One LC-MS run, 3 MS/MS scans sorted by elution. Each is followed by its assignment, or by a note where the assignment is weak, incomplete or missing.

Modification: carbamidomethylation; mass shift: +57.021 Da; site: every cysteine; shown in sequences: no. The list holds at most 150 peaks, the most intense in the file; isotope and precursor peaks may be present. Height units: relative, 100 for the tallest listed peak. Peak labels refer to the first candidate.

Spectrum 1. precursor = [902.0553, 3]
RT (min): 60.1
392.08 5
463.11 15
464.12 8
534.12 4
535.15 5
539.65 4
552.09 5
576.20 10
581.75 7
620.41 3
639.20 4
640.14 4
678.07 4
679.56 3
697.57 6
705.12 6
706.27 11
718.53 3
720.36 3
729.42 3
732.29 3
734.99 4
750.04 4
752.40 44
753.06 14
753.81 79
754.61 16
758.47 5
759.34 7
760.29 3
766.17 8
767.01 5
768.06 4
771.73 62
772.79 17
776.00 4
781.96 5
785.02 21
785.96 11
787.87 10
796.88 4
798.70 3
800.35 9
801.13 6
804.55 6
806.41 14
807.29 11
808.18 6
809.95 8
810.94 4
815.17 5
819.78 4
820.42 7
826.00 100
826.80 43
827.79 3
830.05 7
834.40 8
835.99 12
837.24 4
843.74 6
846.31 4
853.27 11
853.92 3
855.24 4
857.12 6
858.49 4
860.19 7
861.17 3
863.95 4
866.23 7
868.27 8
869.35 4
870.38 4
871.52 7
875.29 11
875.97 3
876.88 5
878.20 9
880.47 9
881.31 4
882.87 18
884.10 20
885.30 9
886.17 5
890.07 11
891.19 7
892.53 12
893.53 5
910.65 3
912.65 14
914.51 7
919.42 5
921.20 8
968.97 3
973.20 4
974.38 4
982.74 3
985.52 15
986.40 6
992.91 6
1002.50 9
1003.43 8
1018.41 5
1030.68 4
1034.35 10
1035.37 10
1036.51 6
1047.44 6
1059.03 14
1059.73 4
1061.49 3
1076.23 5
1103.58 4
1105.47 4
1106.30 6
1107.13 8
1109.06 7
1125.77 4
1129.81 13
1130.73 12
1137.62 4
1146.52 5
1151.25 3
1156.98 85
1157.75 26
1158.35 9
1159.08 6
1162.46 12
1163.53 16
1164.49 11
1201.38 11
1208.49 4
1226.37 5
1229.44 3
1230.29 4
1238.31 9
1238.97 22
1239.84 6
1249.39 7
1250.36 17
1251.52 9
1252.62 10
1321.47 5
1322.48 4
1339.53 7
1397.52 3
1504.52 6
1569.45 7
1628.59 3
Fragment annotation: 576.20 [y4]; 1105.47 [y8]; 1162.46 [y9 +G]; 752.40 [y12++ +PEN(deam)]; 1059.03 [y17++]; 1156.98 [y19++ +PV]; 1238.97 [y20++ +Y]; 826.00 [y20+++]; 392.08 [b3 +VEY]; 800.35 [b14++]; 880.47 [b7-H2O]; 771.73 [b13++ or y19+++]; 985.52 [b8 or y16++]; 1201.38 [b10 or b20++]; 881.31 [b7-H2O 13C]
What it could be:
1) VEYPVM(ox)YSTDPEN(deam)GHMFNCIQR (50%)
2) VEYPVM(ox)YSTDPENGHMFN(deam)CIQR (30%)
3) another sequence or form (20%)
These differ only in where the modification sits.

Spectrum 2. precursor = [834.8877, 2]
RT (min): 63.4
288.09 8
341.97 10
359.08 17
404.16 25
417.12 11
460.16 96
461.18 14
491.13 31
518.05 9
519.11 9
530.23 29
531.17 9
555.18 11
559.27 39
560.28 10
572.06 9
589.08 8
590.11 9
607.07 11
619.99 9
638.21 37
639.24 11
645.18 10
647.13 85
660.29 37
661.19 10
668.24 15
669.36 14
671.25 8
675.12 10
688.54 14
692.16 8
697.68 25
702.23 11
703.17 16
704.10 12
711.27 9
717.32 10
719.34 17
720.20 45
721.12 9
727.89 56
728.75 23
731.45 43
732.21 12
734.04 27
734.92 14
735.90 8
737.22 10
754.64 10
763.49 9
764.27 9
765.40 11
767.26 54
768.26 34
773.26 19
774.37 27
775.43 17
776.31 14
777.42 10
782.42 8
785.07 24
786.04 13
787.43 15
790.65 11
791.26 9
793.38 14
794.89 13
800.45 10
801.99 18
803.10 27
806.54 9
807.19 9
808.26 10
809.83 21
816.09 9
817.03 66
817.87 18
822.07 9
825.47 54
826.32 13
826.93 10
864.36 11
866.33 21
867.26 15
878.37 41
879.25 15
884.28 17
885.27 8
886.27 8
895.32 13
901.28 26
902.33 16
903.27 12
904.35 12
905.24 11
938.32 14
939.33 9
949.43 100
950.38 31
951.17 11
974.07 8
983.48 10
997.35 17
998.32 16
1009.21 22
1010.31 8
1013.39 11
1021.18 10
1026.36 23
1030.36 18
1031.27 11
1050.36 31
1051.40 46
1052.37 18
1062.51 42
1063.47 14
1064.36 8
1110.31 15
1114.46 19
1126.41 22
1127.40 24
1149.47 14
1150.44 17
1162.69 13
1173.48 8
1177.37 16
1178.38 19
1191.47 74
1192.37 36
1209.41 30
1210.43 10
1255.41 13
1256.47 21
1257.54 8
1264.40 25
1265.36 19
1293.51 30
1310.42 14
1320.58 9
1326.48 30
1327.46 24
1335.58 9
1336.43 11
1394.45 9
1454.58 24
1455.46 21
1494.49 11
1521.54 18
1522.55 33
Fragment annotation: 404.16 [y4]; 491.13 [y5 +S]; 638.21 [y6 +F]; 767.26 [y7 +E]; 866.33 [y8 +V]; 997.35 [y9 +M]; 1126.41 [y10 +E]; 1255.41 [y11 +E]; 1326.48 [y12 +A]; 1454.58 [y13 +Q]; 727.89 [y13++]; 1178.38 [b10]; 1522.55 [b14]; 884.28 [b8-H2O]; 825.47 [precursor-H2O++]; 639.24 [y6 13C]; 768.26 [y7 13C]; 1327.46 [y12 13C]; 1455.46 [y13 13C]
What it could be:
1) N(deam)VQAEEMVEFSSGLK (80%)
2) NVQ(deam)AEEMVEFSSGLK (5%)
3) another sequence or form (15%)
These differ only in where the modification sits.

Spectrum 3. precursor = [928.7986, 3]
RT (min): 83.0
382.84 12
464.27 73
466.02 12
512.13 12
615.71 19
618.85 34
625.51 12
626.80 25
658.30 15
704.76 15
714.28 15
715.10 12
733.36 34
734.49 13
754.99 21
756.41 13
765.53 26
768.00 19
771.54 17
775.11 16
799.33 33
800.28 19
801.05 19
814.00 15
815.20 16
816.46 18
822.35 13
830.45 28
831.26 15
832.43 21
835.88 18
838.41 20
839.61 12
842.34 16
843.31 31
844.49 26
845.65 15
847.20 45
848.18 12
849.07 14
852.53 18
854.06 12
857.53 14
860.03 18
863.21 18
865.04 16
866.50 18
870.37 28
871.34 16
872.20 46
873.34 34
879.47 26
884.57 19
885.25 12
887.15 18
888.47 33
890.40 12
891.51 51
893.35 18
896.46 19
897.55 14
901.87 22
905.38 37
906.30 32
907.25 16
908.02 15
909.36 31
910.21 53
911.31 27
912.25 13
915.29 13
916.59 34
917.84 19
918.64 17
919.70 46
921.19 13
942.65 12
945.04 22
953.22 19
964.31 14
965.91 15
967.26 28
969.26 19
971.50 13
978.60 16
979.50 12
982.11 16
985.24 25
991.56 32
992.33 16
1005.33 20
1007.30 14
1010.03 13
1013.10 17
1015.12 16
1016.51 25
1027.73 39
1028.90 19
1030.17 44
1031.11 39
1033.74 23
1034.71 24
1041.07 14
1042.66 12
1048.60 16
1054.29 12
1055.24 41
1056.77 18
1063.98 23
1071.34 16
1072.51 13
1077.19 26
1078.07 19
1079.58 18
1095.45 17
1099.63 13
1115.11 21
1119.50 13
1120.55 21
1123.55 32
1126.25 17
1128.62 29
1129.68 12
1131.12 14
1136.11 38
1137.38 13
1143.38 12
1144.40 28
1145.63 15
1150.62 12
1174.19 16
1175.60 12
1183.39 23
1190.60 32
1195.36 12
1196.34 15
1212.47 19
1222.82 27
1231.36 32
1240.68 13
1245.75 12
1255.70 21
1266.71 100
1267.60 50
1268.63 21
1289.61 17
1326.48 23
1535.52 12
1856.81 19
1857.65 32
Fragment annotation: 733.36 [y7]; 830.45 [y8 +P]; 464.27 [y9++ +P]; 618.85 [y12++ +PIV]; 971.50 [y19++]; 1015.12 [y20++ +S]; 842.34 [b8]; 879.47 [b17++]; 1856.81 [b18 +V]; 1266.71 [b25-H2O++]; 734.49 [y7 13C]; 831.26 [y8 13C]
What it could be:
1) EAEALLQSMGLTTDSPIVPPPMSPSSK selected as M+1 (55%)
2) EAEALLQ(deam)SMGLTTDSPIVPPPMSPSSK (10%)
3) another sequence or form (35%)
The extra dalton could be deamidation or an isotope peak.

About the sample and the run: Protein cleavage by trypsin. These are CID spectra. Expect fragment mass errors of up to 0.5 m/z.